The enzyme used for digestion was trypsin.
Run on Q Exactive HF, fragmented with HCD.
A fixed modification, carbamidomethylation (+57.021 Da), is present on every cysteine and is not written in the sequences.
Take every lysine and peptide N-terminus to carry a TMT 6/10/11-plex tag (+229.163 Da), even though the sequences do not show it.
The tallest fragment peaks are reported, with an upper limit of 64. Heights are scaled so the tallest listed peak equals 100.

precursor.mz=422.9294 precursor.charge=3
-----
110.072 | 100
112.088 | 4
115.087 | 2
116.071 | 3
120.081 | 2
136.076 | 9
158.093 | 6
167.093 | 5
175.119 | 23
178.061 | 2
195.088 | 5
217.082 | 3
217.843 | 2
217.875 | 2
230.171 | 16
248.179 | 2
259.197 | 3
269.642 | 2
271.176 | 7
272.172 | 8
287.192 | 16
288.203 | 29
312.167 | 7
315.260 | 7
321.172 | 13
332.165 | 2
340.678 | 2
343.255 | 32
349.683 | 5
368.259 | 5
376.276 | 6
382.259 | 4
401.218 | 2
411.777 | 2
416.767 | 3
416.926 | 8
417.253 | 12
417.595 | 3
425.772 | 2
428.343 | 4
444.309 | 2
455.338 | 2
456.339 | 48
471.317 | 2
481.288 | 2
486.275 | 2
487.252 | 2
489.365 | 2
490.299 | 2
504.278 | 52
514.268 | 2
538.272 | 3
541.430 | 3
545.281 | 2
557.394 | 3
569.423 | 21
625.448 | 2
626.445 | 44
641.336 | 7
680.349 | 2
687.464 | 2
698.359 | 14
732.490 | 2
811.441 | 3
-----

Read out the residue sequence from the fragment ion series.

The neutral mass calculated from the precursor m/z 422.9294 and charge 3+ is 1265.766 Da.

y ions: C-terminus first, starting mass water plus a proton (19.018):
y1 175.119: +156.101 = R
y2 288.203: +113.084 = L/I
y4 504.278: +216.075 = perhaps D + T, or E + S (order unknown)
y5 641.336: +137.058 = H
y6 698.359: +57.023 = G
y7 811.441: +113.082 = L/I
Delta (MH+ - last y): 455.33 = possibly L/I + L/I, after taking off the terminal +229.16

b series (read from the N-terminus; start 1.007, a proton):
b1 343.255: +342.248 = L/I with the terminal +229.16
b2 456.339: +113.084 = L/I
b3 569.423: +113.084 = L/I
b4 626.445: +57.022 = G

Sequence with mass gaps: LLLGH[gap 216.075]LR. Mass does not tell L from I, so L stands for either.

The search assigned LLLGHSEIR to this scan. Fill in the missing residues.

216.075 = SE (calculated 216.075)
Calculated mass 1265.766 Da; observed 1265.766 Da.

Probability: 0.99
Explained peaks:
mz,ion
110.072,Imm-H
112.088,Imm-R-17
158.093,y1-17
167.093,internal GH-28
175.119,y1
195.088,internal GH
217.082,internal SE
230.171,intact tag
271.176,y2-17
288.203,y2
312.167,y5-18^2
315.260,a1
321.172,y5^2
340.678,y6-18^2
343.255,b1
349.683,y6^2
382.259,b5^2
416.767,b6-18^2
416.926,p-18^3
425.772,b6^2
428.343,a2
456.339,b2
481.288,b7-18^2
487.252,y4-17
504.278,y4
541.430,a3
569.423,b3
626.445,b4
641.336,y5
680.349,y6-18
698.359,y6
811.441,y7